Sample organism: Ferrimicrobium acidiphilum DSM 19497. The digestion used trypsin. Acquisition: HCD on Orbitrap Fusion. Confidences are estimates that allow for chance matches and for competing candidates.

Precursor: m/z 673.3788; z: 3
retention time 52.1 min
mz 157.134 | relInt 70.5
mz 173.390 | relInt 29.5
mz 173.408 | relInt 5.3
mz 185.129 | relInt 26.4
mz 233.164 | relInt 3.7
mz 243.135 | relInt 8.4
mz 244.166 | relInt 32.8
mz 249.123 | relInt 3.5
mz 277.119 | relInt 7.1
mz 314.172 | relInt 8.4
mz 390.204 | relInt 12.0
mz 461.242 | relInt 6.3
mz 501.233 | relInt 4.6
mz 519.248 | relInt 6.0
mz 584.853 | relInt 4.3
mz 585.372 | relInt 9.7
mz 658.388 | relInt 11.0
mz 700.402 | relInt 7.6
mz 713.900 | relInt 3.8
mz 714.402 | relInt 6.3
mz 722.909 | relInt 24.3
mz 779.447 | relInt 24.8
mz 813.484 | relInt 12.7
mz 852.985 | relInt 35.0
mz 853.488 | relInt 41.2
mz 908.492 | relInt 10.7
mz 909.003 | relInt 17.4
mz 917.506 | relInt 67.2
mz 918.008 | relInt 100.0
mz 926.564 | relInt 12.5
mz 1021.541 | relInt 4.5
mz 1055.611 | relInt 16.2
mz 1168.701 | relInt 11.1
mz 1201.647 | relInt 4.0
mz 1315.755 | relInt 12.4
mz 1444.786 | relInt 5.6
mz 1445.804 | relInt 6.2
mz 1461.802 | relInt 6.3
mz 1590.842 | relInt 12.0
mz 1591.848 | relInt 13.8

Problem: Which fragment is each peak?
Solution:
* 244.166 = y2+
* 585.372 = y5+
* 700.402 = y6+
* 813.484 = y7+
* 926.564 = y8+
* 1055.611 = y9+
* 1168.701 = y10+
* 584.853 = y10++
* 1315.755 = y11+
* 658.388 = y11++
* 722.909 = y12++
* 779.447 = y13++
* 852.985 = y14++
* 917.506 = y15++
* 185.129 = b2+
* 314.172 = b3+
* 461.242 = b4+
* 713.900 = y12-H2O++
* 714.402 = y12-NH3++
* 908.492 = y15-H2O++
* 909.003 = y15-NH3++
* 157.134 = a2+
* 243.135 = internal IE
* 249.123 = internal EF-CO
* 277.119 = internal EF
* 390.204 = internal IEF
* 519.248 = internal EFIE
* 853.488 = y14++ isotope
* 918.008 = y15++ isotope

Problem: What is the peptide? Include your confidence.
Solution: {"AIEFIEFLEIIDKNVPK": "very high, 99%"}

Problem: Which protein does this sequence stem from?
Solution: Integrase core domain protein (FEAC_30040, A0A0D8FQ37), residues 259 to 275 (not unique: other genes encoding it, 2).